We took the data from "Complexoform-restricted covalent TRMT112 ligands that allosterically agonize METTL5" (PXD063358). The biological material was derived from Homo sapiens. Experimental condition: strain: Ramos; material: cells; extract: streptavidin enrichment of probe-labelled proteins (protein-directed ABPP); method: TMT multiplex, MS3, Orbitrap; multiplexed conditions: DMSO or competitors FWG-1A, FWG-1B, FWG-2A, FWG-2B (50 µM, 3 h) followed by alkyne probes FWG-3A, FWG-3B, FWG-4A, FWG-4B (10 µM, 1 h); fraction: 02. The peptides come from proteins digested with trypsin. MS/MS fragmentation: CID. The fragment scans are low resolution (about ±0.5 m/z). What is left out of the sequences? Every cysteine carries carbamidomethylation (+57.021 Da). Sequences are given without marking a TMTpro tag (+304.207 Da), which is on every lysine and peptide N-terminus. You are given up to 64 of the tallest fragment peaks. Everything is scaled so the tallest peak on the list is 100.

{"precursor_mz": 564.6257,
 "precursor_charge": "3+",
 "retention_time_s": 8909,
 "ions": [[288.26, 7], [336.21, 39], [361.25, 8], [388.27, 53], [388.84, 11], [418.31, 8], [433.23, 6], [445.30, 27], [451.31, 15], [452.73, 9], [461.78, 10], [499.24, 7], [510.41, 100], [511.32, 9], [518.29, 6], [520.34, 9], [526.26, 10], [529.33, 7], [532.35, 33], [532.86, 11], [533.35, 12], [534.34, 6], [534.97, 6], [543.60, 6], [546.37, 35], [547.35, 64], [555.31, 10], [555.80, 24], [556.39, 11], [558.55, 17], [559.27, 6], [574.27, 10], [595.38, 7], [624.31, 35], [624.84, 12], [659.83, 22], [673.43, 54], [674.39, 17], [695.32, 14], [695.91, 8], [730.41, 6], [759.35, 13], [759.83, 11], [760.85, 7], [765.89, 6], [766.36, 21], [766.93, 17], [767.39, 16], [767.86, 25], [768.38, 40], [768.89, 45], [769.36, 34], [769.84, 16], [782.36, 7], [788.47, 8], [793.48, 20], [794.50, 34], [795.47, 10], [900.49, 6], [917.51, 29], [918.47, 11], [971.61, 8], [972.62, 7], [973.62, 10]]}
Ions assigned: 445.30 y4, 574.27 y5 +E, 673.43 y6 +V, 788.47 y7 +D, 917.51 y8 +E, 433.23 b1 +Q, 388.27 b4 2+ +RAD, 452.73 b5 2+ +E, 510.41 b6 2+ +D, 624.31 b8 2+ +VE, 659.83 b9 2+ +A, 695.32 b10 2+ +A, 759.35 b11 2+ +Q, 556.39 y5-H2O, 900.49 y8-NH3, 674.39 y6 isotope, 918.47 y8 isotope
Suggested sequence: QRADEDVEAAQR 0.99
Modified residues: only the fixed ones; Calculated monoisotopic mass: 1690.8559 Da; Intensity explained: 36%; Organism: Homo sapiens